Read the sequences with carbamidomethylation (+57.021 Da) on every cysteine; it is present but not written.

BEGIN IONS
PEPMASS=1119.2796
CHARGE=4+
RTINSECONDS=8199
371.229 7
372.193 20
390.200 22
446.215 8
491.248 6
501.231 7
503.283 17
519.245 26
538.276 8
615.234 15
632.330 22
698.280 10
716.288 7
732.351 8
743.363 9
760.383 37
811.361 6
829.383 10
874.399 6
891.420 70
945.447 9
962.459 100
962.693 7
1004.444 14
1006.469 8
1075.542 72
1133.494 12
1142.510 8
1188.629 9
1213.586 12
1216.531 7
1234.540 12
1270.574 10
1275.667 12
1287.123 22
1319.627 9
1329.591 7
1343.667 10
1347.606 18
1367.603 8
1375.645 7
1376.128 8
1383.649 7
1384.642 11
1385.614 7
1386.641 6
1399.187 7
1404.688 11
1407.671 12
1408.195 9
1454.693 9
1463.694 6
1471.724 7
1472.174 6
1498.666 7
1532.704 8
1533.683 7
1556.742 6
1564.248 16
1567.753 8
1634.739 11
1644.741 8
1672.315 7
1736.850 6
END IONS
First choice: EFLEPDSWETLGQQQLFTEEELKEYESIIAMQENELK
Match confidence: 99%
Mods: none
Molecular formula: C199H301N45O70S
Calculated monoisotopic mass: 4473.1098 Da
Precursor mass error: -4.6 ppm
Precursor neutral mass: 4473.089 Da
Order not fixed by the main ion series: E1-L3, P5-W8, G12-Q13, T18-E24, N34-K37
Peak annotations: 371.23: y3-18; 372.19: b3-18; 390.20: b3; 446.22: y7^2+; 491.25: a4; 501.23: b4-18; 503.28: y4; 519.25: b4; 538.28: y9^2+; 632.33: y5; 716.29: int(PDSWET); 743.36: y6-17; 760.38: y6; 874.40: y7-17; 891.42: y7; 945.45: y8-17; 962.46: y8; 1004.44: b8; 1075.54: y9; 1133.49: b9; 1188.63: y10; 1213.59: y20^2+; 1216.53: b10-18; 1234.54: b10; 1275.67: y11; 1287.12: y21^2+; 1329.59: b11-18; 1343.67: y22^2+; 1347.61: b11; 1386.64: b12-18; 1399.19: y23-17^2+; 1404.69: y12; 1407.67: y23^2+; 1471.72: y24^2+; 1532.70: b13; 1564.25: y26^2+; 1567.75: y13; 1634.74: b27-18^2+

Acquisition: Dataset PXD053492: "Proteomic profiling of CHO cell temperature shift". The analysed material came from Cricetulus griseus. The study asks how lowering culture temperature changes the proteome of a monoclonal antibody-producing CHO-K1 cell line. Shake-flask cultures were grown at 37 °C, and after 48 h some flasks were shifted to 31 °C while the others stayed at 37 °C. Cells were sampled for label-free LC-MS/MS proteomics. The proteins were cleaved with trypsin. The peptide ions were fragmented by HCD; the mass spectrometer was Orbitrap Eclipse.